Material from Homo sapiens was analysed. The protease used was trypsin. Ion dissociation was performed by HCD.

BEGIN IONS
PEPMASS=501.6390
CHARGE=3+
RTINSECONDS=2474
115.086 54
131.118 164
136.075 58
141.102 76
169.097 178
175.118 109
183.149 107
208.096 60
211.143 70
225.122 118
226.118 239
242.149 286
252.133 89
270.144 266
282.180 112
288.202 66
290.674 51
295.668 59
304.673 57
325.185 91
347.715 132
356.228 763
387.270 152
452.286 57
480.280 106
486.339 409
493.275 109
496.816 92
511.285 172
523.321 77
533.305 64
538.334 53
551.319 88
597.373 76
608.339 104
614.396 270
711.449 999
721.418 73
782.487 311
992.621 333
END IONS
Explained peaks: y1 +R at 175.118 | y2 +I at 288.202 | y3 +V at 387.270 | y4 +V at 486.339 | y5 +Q at 614.396 | y6 +P at 711.449 | y6++ at 356.228 | y7 +A at 782.487 | y9 +PI at 992.621 | y9++ at 496.816 | b2 +LQ at 242.149 | b5 +PAT at 511.285 | b6 +P at 608.339 | b7 +I at 721.418 | y5-NH3 at 597.373 | y6-NH3++ at 347.715 | y10-H2O++ at 538.334 | b2-NH3 at 225.122 | b5-H2O at 493.275 | int(PA-CO) at 141.102 | int(PA) at 169.097 | int(PI-CO) at 183.149 | int(PI) at 211.143 | int(QP) at 226.118 | int(PAT-H2O) at 252.133 | int(PAT) at 270.144 | int(PIA) at 282.180 | int(PQV) at 325.185 | int(PATPI) at 480.280 | int(PATPIA) at 551.319
Peptide call: LQPATPIAPQVVIR - 99%
PTMs: none | Error: -1.9 ppm | From protein: Alpha-protein kinase 1 (ALPK1, Q96QP1) | Location: 137-150 | Taxon: Homo sapiens | Precursor neutral mass: 1501.895 Da | Order not shown by the fragments: L1-Q2, P3-T5